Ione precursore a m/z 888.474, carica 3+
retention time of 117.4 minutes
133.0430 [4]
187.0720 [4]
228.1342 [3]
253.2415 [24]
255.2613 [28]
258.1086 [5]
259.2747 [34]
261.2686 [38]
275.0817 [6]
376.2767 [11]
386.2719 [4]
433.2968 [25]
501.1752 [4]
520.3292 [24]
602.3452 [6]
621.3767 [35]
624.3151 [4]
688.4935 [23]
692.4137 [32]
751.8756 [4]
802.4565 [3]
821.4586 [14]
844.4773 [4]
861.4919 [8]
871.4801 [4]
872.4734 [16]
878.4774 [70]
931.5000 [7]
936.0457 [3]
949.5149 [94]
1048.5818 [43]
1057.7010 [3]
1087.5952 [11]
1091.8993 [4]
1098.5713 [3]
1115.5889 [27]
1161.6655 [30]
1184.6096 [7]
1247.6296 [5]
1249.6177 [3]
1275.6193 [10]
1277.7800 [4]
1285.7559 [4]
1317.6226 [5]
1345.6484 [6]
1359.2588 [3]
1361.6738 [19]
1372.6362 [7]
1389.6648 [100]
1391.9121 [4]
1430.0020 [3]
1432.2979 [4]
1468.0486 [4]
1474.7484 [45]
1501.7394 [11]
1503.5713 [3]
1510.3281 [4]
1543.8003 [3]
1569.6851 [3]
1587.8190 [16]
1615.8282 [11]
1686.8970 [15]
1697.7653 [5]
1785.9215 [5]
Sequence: [TMT6plex]-RSELSSPEC[Carbamidomethyl]NILVAGEATSGK[TMT6plex] (very high)
Share of listed intensity explained: 67%
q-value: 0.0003
Species: Mytilus galloprovincialis
Residues the ladder does not order: S2-E3, L4-S5, S6-E8
Annotated peaks: 133.04 immonium C(cam), 187.07 internal-GE, 228.13 internal-NI, 258.11 internal-AGE, 275.08 internal-C[Carbamidomethyl]N, 376.28 y1, 386.27 b1, 433.30 y2, 501.18 internal-PEC[Carbamidomethyl]N, 520.33 y3, 602.35 b3, 621.38 y4, 692.41 y5, 751.88 b11 2+, 802.46 b5, 821.46 y6, 871.48 b6-H2O, 872.47 b6-NH3, 878.48 y7, 931.50 y8-H2O, 949.51 y8, 1048.58 y9, 1087.60 a8, 1098.57 b8-NH3, 1115.59 b8, 1161.67 y10, 1247.63 a9, 1275.62 b9, 1361.67 a10, 1372.64 b10-NH3, 1389.66 b10, 1615.83 b12, 1785.92 b14

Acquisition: Material from Mytilus galloprovincialis was analysed. Recorded for this sample: run type: fraction series; material: gills; mixed conditions: control, solvent control (acetone) and TDCPP 10 µg/L at 7 and 28 days; extract: high pH reversed-phase peptide fraction; fraction: fraction 4. The enzyme used for digestion was trypsin. The instrument was LTQ Orbitrap Elite.